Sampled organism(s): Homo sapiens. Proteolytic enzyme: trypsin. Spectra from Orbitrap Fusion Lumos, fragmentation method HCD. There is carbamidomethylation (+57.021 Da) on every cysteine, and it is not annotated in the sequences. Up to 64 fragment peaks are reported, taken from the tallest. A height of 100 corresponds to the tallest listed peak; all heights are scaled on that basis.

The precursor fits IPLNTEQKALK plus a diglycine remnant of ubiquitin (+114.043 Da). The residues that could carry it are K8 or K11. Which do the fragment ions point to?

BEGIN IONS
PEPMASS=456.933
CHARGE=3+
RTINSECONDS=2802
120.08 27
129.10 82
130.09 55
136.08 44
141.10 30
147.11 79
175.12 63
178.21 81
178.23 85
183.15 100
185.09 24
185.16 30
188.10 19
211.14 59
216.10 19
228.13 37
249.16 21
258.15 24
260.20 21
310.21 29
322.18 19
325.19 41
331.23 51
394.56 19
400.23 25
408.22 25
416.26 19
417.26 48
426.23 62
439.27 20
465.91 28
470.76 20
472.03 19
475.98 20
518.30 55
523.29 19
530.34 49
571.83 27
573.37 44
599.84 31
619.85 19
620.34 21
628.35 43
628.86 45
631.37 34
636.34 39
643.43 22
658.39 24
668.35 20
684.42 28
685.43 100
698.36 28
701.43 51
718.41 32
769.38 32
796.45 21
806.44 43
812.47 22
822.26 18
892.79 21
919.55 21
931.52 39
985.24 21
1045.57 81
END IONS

Modified at K8: IPLNTEQK(gg)ALK. The evidence from y_1 at 147.11, y_2 at 260.20 and y_3 at 331.23 fits K8 and not K11.

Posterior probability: 0.99
Fragment matches:
- 129.10: y_1-18
- 130.09: y_1-17
- 147.11: y_1
- 183.15: a_2
- 211.14: b_2
- 260.20: y_2
- 325.19: internal PLN
- 331.23: y_3
- 426.23: internal PLNT
- 523.29: y_8^2
- 573.37: y_4
- 628.35: y_10^2
- 628.86: y_10^2 13C
- 701.43: y_5
- 812.47: y_6-18
- 931.52: y_7
- 1045.57: y_8